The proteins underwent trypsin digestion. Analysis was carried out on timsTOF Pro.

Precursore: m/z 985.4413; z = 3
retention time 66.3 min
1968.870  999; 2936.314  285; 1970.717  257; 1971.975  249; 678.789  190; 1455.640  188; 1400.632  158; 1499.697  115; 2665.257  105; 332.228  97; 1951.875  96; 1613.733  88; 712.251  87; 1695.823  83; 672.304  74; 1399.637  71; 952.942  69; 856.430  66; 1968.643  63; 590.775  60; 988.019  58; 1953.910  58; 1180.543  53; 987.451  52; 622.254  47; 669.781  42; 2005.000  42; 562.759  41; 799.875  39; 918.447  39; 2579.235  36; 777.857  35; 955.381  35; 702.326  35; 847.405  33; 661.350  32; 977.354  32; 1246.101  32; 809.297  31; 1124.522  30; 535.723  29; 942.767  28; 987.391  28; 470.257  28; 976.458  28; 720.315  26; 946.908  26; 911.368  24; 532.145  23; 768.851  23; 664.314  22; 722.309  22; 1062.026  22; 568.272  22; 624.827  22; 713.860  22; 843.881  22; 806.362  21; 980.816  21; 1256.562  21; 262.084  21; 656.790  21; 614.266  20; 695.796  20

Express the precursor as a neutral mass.
Multiplying (m/z − 1.00728) by 3 gives a neutral mass of 2953.302 Da.

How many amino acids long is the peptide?
Number of residues: 27.

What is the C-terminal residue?
K, that is, lysine.

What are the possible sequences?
{"EC(cam)SSEELDHGVLVVGYGFEGEDVDGKK": "fairly high, 90%"}

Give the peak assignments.
678.789 b_12++ | 1455.640 b_13 | 1400.632 y_13 | 1499.697 y_14 | 2665.257 y_25 | 332.228 y_3 | 672.304 y_12++ | 856.430 y_16++ | 590.775 y_11++ | 1180.543 y_11 | 622.254 b_11++ | 669.781 b_12-H2O++ | 2005.000 y_19 | 777.857 b_14++ | 847.405 y_8 | 661.350 y_6 | 1246.101 y_23++ | 976.458 y_9 | 768.851 b_14-H2O++ | 806.362 b_15++ | 262.084 a_2

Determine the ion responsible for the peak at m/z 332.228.
It is y_3 at m/z 332.228: the last 3 residues (GKK), charge 1+.

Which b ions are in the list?
b11, b12, b13, b14 and b15.

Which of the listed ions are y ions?
y3, y6, y8, y9, y11, y12, y13, y14, y16, y19, y23 and y25.

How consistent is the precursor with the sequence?
m/z (calc) = 985.4502; error = -9.0 ppm.